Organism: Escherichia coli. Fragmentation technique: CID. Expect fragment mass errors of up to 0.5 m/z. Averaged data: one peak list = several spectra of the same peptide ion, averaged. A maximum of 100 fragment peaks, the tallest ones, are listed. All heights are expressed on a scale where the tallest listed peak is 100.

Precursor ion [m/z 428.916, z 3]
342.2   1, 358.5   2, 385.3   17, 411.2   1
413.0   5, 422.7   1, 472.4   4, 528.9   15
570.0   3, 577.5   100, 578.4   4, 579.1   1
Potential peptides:
  MPLVEIIRGEK, almost certain, 99%
Modified residues: none | Elemental formula: C57H101N15O16S | Monoisotopic mass: 1283.7271 Da | Taxon: Escherichia coli
Peaks accounted for:
m/z 385.3: y10+++
m/z 528.9: y9++
m/z 570.0: b10++
m/z 577.5: y10++